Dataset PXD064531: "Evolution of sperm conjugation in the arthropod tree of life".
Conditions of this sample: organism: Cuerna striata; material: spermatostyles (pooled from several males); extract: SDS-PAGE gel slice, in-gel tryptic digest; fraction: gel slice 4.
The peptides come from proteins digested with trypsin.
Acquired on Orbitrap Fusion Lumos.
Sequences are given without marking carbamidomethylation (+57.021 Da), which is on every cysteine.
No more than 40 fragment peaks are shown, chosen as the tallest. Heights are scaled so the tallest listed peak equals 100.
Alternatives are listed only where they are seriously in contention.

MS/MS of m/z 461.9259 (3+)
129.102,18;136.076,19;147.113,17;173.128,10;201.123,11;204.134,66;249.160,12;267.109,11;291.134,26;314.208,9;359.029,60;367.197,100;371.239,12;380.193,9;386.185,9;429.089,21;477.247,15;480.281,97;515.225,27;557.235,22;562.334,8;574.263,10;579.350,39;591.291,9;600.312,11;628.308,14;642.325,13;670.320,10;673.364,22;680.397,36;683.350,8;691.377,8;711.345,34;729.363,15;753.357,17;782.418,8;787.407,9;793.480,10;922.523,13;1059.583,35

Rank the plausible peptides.
NPIHELTVLYGK [99%]

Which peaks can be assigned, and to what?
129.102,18 y1-H2O;136.076,19 Y immonium;147.113,17 y1;173.128,10 internal-TV-CO;201.123,11 internal-TV;204.134,66 y2;249.160,12 none;267.109,11 internal-HE;291.134,26 none;314.208,9 internal-LTV;359.029,60 none;367.197,100 y3;371.239,12 none;380.193,9 internal-IHE;386.185,9 none;429.089,21 none;477.247,15 internal-PIHE;480.281,97 y4;515.225,27 none;557.235,22 none;562.334,8 none;574.263,10 b5-NH3;579.350,39 y5;591.291,9 b5;600.312,11 none;628.308,14 none;642.325,13 none;670.320,10 none;673.364,22 none;680.397,36 y6;683.350,8 none;691.377,8 internal-PIHELT;711.345,34 none;729.363,15 none;753.357,17 none;782.418,8 none;787.407,9 b7-H2O;793.480,10 y7;922.523,13 y8;1059.583,35 y9

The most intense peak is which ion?
You are looking at y3 at m/z 367.197, which corresponds to the last 3 residues (YGK), charge 1+.

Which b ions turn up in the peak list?
b5.